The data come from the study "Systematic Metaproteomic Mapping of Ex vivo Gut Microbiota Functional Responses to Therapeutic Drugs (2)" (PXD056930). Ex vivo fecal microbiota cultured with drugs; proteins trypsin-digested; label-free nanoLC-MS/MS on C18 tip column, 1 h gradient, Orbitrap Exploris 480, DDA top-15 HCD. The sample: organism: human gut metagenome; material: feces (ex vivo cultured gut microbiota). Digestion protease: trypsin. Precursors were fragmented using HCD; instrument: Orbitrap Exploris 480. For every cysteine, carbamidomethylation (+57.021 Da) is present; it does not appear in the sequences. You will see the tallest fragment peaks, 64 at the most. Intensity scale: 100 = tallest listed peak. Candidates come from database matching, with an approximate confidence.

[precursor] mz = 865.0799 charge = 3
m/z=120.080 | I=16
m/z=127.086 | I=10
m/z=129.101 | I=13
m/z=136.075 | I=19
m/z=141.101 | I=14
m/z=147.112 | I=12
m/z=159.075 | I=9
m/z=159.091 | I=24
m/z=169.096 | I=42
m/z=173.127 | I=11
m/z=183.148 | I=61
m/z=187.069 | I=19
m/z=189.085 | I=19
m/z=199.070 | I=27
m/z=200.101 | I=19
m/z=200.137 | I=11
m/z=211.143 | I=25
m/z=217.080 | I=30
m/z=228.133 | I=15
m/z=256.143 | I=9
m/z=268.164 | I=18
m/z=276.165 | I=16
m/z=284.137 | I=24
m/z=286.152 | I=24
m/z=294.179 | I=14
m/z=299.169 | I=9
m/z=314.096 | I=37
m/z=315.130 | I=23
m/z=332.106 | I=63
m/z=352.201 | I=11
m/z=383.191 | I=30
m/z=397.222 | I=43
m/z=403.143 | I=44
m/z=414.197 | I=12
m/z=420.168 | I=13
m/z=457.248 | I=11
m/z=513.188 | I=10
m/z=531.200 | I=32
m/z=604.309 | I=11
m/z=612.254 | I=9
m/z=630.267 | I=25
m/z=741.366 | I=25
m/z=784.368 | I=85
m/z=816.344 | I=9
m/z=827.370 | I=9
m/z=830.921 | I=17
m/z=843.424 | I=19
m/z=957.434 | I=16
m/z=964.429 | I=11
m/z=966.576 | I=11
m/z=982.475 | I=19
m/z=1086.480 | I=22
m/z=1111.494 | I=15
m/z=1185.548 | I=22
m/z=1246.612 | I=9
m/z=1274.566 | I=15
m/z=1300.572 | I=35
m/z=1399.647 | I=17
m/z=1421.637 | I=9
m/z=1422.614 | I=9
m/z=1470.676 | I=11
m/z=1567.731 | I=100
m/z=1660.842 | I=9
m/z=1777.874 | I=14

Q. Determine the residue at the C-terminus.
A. That is lysine (K).

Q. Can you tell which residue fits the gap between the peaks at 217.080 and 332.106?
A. A residue mass of 115.027, that of aspartate (D), matches the observed gap of 115.026.

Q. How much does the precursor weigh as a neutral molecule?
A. Subtract 1.00728 from the m/z and multiply the result by 3: 2592.218 Da.

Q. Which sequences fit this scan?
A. DTDAQVWPIPAVDVETDHFYFK (firm)

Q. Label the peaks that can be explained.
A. 1567.731 y13, 784.368 y13++, 332.106 b3, 183.148 int PI-CO, 403.143 b4, 397.222 int WPI, 169.096 int PA, 314.096 b3-H2O, 1300.572 y10, 531.200 b5, 383.191 int PAVD, 217.080 b2, 199.070 b2-H2O, 211.143 int PI, 630.267 b6, 741.366 y5, 159.091 immonium W, 284.137 int WP, 286.152 int VW, 315.130 int DAQ, 1086.480 y8, 1185.548 y9, 136.075 immonium Y, 187.069 int DA, 982.475 y16++, 189.085 a2, 200.101 int AQ, 268.164 int PAV, 1399.647 y11, 120.080 immonium F, 957.434 y7, 228.133 int QV, 141.101 int PA-CO, 1777.874 y15, 294.179 y2, 129.101 y1-H2O, 147.112 y1, 414.197 int DAQV, 1470.676 y12, 200.137 int QV-CO, 604.309 y4, 513.188 b5-H2O, 612.254 b6-H2O, 159.075 int DA-CO, 299.169 int AQV, 816.344 b7, 256.143 int WP-CO

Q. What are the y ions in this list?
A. y1, y2, y4, y5, y7, y8, y9, y10, y11, y12, y13, y15 and y16.

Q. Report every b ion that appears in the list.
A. b2, b3, b4, b5, b6 and b7.

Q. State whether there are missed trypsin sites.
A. The peptide contains none.